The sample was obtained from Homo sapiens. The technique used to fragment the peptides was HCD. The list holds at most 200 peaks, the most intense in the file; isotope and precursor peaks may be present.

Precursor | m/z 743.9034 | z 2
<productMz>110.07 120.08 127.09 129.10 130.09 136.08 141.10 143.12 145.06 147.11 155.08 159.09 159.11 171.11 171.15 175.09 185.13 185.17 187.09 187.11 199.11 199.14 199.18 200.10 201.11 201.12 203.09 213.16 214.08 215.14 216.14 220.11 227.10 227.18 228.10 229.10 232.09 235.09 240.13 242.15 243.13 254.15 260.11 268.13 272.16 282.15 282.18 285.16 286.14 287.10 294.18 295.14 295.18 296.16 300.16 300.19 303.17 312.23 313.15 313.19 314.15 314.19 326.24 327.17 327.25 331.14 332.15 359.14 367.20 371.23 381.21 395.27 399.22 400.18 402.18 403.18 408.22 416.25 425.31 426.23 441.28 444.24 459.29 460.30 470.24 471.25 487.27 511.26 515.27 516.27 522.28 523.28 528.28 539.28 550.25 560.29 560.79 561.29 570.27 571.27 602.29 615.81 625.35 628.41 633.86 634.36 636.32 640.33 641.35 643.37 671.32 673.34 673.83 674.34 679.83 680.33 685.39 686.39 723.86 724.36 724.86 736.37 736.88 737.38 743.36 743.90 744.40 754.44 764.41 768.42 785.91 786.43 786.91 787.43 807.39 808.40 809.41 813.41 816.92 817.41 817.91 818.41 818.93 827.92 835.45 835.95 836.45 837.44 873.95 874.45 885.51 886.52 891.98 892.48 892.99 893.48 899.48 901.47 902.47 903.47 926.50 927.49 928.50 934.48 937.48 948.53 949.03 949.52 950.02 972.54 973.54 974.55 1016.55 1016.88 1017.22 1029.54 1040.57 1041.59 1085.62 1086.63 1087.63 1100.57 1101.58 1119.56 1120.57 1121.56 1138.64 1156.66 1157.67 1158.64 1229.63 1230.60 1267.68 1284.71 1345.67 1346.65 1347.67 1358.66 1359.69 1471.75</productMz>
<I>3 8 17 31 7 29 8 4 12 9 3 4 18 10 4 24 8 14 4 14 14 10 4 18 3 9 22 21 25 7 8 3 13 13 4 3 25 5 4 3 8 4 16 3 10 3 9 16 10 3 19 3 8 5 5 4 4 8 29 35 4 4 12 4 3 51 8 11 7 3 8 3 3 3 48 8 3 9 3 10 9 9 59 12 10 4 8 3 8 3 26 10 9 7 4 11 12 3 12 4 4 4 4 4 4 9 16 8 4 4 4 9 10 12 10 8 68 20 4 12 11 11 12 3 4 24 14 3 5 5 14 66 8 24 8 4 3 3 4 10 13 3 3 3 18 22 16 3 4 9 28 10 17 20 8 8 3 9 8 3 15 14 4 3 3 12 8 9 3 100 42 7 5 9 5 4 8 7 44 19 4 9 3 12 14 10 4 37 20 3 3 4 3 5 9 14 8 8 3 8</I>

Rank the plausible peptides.
- AMQALSVTPEPSKK	99%

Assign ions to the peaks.
* 129.10 = y1-H2O
* 130.09 = y1-NH3
* 147.11 = y1
* 175.09 = a2
* 203.09 = b2
* 254.15 = internal ALS-H2O
* 272.16 = internal ALS
* 282.18 = internal LSV-H2O
* 300.19 = internal LSV
* 313.19 = internal QAL
* 314.19 = internal QAL 13C
* 331.14 = b3
* 332.15 = b3 13C
* 371.23 = internal ALSV
* 402.18 = b4
* 403.18 = b4 13C
* 441.28 = y4-H2O
* 459.29 = y4
* 460.30 = y4 13C
* 487.27 = a5
* 515.27 = b5
* 516.27 = b5 13C
* 602.29 = b6
* 633.86 = y12-H2O++
* 634.36 = y12-NH3++
* 685.39 = y6
* 686.39 = y6 13C
* 743.90 = prec++
* 744.40 = prec++ 13C
* 768.42 = y7-H2O
* 786.43 = y7
* 787.43 = y7 13C
* 885.51 = y8
* 886.52 = y8 13C
* 972.54 = y9
* 973.54 = y9 13C
* 974.55 = y9 13C2
* 1085.62 = y10
* 1086.63 = y10 13C
* 1087.63 = y10 13C2
* 1138.64 = y11-H2O
* 1156.66 = y11
* 1157.67 = y11 13C

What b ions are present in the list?
b2, b3, b4, b5 and b6.